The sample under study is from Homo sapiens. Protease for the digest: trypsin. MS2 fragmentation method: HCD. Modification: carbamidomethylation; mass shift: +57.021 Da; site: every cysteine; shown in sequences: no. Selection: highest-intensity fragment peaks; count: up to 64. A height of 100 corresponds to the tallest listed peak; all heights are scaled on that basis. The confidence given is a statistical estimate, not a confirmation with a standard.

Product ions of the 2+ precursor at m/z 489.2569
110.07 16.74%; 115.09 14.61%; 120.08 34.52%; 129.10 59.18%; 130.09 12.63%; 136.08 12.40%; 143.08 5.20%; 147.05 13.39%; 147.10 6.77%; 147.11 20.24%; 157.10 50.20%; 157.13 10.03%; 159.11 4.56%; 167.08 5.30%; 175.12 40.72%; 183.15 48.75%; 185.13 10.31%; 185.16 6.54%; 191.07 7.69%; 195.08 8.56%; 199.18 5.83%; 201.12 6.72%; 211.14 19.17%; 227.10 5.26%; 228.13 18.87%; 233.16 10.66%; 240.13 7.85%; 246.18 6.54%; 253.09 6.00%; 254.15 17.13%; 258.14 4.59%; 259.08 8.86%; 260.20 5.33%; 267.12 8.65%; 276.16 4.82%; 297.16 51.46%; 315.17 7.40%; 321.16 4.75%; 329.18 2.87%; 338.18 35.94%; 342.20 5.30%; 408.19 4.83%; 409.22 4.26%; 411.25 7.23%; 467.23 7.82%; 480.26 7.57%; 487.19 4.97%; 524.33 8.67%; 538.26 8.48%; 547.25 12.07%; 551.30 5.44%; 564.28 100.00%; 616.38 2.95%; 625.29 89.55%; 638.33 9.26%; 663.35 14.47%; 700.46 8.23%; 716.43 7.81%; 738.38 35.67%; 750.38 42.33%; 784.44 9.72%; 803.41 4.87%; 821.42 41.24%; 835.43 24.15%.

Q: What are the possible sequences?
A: [+43.0058]-LASVPEYR [near certain, 99%]

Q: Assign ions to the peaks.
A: 564.28 -> y4, 129.10 -> a1, 297.16 -> b3-H2O, 157.10 -> b1, 750.38 -> y6, 821.42 -> y7, 175.12 -> y1, 338.18 -> y2, 228.13 -> b2, 663.35 -> y5, 136.08 -> Y immonium, 547.25 -> y4-NH3, 240.13 -> internal ASV-H2O, 467.23 -> y3, 315.17 -> b3, 227.10 -> internal PE, 321.16 -> y2-NH3, 258.14 -> internal ASV

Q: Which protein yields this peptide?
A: Forkhead box protein K1 (FOXK1, P85037), residues 457 to 464.

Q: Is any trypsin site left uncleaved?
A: Zero missed sites.

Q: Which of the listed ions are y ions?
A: y1, y2, y3, y4, y5, y6 and y7.

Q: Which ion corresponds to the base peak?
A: The signal at m/z 564.28 is annotated y4: the last 4 residues (PEYR), charge 1+.